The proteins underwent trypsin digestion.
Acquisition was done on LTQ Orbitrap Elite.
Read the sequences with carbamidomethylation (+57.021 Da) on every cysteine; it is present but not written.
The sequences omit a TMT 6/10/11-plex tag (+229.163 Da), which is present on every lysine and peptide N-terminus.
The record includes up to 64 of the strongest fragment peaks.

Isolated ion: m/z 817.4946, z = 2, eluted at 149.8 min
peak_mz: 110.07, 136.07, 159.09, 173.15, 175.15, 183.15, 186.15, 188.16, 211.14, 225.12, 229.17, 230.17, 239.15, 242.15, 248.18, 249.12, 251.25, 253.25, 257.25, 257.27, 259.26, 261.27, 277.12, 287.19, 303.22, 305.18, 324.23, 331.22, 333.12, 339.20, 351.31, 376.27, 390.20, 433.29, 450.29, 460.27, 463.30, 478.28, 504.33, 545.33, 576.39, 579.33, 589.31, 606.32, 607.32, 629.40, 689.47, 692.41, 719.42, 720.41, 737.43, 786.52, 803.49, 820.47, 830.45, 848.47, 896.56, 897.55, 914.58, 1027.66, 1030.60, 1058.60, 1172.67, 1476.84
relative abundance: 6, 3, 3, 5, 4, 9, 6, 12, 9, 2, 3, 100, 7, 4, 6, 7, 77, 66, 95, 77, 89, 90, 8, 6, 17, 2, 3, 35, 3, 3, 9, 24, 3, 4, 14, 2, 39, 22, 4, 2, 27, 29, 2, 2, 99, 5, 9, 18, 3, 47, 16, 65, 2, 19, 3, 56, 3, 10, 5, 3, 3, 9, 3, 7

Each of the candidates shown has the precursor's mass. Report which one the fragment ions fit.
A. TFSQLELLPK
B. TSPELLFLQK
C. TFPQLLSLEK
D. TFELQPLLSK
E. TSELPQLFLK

Option D: TFELQPLLSK. How many b and y ions does each candidate match? 3 for A, 3 for B, 3 for C, 13 for D and 2 for E.

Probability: 0.99
Labelled peaks:
* 376.27 = y1
* 463.30 = y2
* 576.39 = y3
* 689.47 = y4
* 786.52 = y5
* 914.58 = y6
* 1027.66 = y7
* 331.22 = b1
* 478.28 = b2
* 607.32 = b3
* 720.41 = b4
* 848.47 = b5
* 1058.60 = b7
* 896.56 = y6-H2O
* 897.55 = y6-NH3
* 460.27 = b2-H2O
* 589.31 = b3-H2O
* 830.45 = b5-H2O
* 303.22 = a1
* 450.29 = a2
* 579.33 = a3
* 692.41 = a4
* 820.47 = a5
* 1030.60 = a7
* 324.23 = int. PLL
* 339.20 = int. LQP
* 390.20 = int. FEL
* 230.17 = intact tag